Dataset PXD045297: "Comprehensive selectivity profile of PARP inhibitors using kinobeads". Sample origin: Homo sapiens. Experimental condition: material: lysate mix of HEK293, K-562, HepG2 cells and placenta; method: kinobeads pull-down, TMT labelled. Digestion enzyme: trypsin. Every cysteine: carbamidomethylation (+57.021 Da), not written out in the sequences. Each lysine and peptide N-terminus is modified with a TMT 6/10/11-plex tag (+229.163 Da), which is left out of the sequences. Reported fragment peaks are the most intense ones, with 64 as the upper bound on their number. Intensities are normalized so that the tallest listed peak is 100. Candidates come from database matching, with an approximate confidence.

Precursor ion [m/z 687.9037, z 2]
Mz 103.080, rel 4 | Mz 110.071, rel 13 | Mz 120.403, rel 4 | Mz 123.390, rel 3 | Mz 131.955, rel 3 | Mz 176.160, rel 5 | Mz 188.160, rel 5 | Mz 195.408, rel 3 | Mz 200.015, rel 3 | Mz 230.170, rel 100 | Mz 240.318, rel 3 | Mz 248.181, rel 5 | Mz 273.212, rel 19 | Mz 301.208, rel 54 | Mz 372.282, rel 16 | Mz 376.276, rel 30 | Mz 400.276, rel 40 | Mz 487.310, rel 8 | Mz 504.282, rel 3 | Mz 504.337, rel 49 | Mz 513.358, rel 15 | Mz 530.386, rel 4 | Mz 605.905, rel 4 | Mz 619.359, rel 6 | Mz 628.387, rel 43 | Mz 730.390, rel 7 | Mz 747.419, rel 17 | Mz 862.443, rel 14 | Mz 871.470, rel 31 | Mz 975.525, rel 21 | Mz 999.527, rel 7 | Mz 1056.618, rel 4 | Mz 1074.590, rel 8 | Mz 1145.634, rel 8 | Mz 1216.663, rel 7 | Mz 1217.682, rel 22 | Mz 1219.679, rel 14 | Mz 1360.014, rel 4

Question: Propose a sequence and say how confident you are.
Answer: AVLDQDQK, 99%

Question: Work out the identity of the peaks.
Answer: 376.276 is y1, 504.337 is y2, 619.359 is y3, 747.419 is y4, 862.443 is y5, 975.525 is y6, 1074.590 is y7, 301.208 is b1, 400.276 is b2, 513.358 is b3, 628.387 is b4, 871.470 is b6, 999.527 is b7, 487.310 is y2-NH3, 730.390 is y4-NH3, 273.212 is a1, 372.282 is a2, 230.170 is whole tag

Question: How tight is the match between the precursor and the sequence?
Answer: Referenced to the computed m/z of 687.9033, the error is +0.6 ppm.

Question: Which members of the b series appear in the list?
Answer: b1, b2, b3, b4, b6 and b7.